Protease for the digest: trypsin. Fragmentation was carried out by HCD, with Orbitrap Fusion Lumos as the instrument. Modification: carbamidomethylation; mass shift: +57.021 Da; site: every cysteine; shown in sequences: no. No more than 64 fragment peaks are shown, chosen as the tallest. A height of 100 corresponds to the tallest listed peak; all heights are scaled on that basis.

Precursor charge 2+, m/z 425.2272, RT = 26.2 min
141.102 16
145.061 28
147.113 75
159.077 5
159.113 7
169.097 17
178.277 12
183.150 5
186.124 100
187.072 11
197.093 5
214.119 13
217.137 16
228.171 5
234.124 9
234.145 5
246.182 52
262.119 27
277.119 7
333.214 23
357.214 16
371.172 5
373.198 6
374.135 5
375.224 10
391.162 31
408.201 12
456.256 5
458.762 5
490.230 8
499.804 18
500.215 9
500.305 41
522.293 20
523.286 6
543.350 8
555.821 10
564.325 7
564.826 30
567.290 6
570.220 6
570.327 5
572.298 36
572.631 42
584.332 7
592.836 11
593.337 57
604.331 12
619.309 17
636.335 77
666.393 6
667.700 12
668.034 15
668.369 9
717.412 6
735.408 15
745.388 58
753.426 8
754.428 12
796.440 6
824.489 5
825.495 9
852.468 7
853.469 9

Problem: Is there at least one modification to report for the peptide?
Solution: Nope.

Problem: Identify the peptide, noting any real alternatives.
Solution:
1) NVNFEVK (near certain)

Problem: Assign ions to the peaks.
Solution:
ion	m/z
y1	147.11
y2	246.18
y3	375.22
y4	522.29
y5	636.34
y6	735.41
b2	214.12
y2-H2O	228.17
y3-H2O	357.21
y5-NH3	619.31
b2-NH3	197.09
a2	186.12
int. NFE	391.16
int. VNFE	490.23

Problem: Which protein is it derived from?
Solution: DNA polymerase kappa (POLK, Q9UBT6, Homo sapiens), residues 462 to 468 (other genes whose proteins hold it: 1).

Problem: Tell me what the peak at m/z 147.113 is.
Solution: The peak at m/z 147.113 belongs to y1, i.e. the last residue (K), charge 1+.

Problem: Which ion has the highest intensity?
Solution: The ion a2 accounts for m/z 186.124: the first 2 residues (NV), charge 1+, minus CO.

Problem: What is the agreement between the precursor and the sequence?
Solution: From the calculated m/z, 425.2269, an error of +0.7 ppm follows.